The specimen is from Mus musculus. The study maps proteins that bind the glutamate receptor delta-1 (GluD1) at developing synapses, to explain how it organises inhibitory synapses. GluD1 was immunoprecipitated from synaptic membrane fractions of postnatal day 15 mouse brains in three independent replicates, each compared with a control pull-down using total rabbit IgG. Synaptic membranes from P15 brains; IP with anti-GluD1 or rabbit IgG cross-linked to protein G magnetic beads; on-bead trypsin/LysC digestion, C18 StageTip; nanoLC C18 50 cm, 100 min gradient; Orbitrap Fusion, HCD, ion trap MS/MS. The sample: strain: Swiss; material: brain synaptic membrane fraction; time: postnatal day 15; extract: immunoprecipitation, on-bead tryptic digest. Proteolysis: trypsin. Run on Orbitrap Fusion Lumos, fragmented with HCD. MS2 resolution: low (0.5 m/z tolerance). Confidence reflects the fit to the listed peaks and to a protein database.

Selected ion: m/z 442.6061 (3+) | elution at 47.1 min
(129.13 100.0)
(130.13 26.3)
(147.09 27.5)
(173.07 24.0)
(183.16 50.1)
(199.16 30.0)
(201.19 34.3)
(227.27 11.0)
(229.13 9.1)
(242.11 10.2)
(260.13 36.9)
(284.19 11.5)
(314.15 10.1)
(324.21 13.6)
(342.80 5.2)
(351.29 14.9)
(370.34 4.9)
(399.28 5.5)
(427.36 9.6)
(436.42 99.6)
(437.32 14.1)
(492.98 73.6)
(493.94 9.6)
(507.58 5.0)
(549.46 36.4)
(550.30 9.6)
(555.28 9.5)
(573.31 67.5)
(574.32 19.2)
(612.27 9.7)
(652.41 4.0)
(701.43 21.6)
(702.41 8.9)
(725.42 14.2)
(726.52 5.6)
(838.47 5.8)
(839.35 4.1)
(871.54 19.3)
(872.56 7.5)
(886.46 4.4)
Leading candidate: EVLLGLKPSEIK
How sure: 99%
Could also be: none
Molecular formula: C61H108N14O18 | Calculated monoisotopic mass: 1324.7966 Da | Precursor error: -0.1 ppm | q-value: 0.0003 | Protein match: Rho guanine nucleotide exchange factor 12 (Arhgef12, Q8R4H2) | Protein positions: 776-787 | Organism: Mus musculus | Neutral mass: 1324.796 Da
Matched peaks: [(129.13, "y(1)-H2O"), (147.09, "y(1)"), (201.19, "a(2)"), (229.13, "b(2)"), (242.11, "y(2)-H2O"), (260.13, "y(2)"), (314.15, "a(3)"), (324.21, "b(3)-H2O"), (351.29, "y(6)++"), (427.36, "y(8)-H2O++ or a(4)"), (436.42, "y(8)++"), (492.98, "y(9)++"), (549.46, "y(10)++"), (555.28, "y(5)-H2O"), (573.31, "y(5)"), (574.32, "y(5) isotope"), (701.43, "y(6)"), (702.41, "y(6) isotope"), (871.54, "y(8)"), (872.56, "y(8) isotope")]